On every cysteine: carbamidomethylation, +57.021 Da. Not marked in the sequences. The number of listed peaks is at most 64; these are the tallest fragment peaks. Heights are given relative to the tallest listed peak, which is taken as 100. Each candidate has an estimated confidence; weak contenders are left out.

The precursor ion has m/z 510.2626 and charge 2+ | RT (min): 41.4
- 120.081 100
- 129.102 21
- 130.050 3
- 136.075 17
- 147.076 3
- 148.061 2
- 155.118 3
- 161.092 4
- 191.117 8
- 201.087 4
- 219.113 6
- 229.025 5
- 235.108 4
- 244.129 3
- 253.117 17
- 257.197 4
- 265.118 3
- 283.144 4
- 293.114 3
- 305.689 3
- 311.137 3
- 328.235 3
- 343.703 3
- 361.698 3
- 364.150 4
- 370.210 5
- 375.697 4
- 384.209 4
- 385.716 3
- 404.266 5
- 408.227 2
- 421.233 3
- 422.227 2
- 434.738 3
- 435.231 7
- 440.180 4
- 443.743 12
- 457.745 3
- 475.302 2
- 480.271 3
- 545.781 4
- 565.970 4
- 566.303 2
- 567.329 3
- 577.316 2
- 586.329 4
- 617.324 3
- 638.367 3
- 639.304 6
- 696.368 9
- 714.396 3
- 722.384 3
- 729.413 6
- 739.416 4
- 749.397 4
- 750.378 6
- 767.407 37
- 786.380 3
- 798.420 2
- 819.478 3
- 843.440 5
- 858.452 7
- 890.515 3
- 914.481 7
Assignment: KKFYEAFS
How sure: confident, 99%
Modified residues: none; Chemical formula: C50H70N10O13; Precursor error: -1.7 ppm; Intensity explained: 62%; Backbone bonds with an ion: 6 of 7; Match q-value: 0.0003; Protein match: Heat shock protein HSP 90-beta (HSP90AB1, P08238); Location: 427-434; Organism: Homo sapiens; Measured neutral mass: 1018.511 Da; Order not fixed by the main ion series: none
Peak annotations: y2 at 253.12, b2 at 257.20, b3 at 404.27, b4 at 567.33, b5 at 696.37, b6 at 767.41, b6(2+) at 384.21, b7 at 914.48, b7(2+) at 457.75, y2-H2O at 235.11, b6-H2O at 749.40, b6-NH3 at 750.38, b6-NH3(2+) at 375.70, a6 at 739.42, AF-CO internal at 191.12, EA internal at 201.09, AF internal at 219.11, YE-CO internal at 265.12, FY-CO internal at 283.14, YE internal at 293.11, FY internal at 311.14, YEA internal at 364.15, FYE internal at 440.18, imm. F at 120.08, imm. Y at 136.08

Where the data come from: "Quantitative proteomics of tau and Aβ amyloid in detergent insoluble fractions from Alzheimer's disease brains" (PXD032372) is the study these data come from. The sample was prepared from Homo sapiens. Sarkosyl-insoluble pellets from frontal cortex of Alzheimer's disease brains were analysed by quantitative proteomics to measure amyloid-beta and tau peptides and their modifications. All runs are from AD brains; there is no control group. Sample conditions: material: frontal cortex; clinical group: Alzheimer's disease. The proteins had been digested by Lys-N. These are HCD spectra acquired on Orbitrap Eclipse.